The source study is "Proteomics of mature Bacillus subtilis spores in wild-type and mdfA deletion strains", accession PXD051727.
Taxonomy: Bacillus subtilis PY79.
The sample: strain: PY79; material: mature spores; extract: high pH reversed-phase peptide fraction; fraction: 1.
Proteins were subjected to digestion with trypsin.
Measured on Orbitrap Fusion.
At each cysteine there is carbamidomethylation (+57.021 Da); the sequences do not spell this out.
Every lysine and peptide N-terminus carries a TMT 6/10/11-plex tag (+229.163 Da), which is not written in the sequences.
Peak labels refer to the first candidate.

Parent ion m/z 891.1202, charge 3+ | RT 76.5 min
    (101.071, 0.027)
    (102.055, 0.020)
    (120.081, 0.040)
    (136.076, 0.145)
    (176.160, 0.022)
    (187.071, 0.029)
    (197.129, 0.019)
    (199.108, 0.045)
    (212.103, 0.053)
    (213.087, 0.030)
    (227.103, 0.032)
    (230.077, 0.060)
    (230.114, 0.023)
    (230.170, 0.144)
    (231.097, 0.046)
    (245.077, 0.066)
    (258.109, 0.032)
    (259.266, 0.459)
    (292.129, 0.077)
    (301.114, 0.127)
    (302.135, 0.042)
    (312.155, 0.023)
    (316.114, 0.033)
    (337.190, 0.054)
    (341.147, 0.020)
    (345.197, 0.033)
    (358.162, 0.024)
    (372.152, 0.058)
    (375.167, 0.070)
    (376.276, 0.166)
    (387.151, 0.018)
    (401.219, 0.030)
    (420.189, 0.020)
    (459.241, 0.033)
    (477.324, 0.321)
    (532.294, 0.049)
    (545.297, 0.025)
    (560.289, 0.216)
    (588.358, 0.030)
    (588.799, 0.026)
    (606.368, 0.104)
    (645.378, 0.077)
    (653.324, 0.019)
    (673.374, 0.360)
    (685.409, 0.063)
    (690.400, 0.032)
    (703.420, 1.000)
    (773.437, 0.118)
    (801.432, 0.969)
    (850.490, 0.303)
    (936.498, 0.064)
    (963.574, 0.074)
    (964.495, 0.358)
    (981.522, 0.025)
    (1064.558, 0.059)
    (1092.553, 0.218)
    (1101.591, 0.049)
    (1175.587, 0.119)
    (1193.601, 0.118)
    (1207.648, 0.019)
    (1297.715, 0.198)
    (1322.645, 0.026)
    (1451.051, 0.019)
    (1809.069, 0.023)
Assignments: y1 +K (376.28), y2 +T (477.32), y3 +E (606.37), y4 +P (703.42), y5 +F (850.49), y6 +L (963.57), y8 +DE (1207.65), b1 +D (345.20), b2 +N (459.24), b3 +T (560.29), b4 +L (673.37), b5 +Q (801.43), b6 +Y (964.50), b7 +Q (1092.55), b8 +T (1193.60), b9 +E (1322.65), y3-H2O (588.36), y4-H2O (685.41), b8-H2O (1175.59), a3 (532.29), a4 (645.38), a5 (773.44), a6 (936.50), a7 (1064.56), int AD (187.07), int PE-CO (199.11), int QT-H2O (212.10), int TE-H2O (213.09), int PE (227.10), int QT (230.11), int TE (231.10), int DE (245.08), int AAD (258.11), int QY (292.13), int TEA (302.14), int ADE (316.11), int DEL (358.16), int EAAD (387.15), int QYQ (420.19), immonium Q (101.07), immonium E (102.06), immonium F (120.08), immonium Y (136.08), tag ion (230.17)
ID: DNTLQYQTEAADELFPETK, probability 0.99
Molecular formula: C112[13C]8H185N25[15N]2O41
Mass error: -1.6 ppm
Explained intensity: 81%
Bonds covered: 16 of 18
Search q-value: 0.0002
Neutral mass: 2670.339 Da
Order not shown by the fragments: D12-E13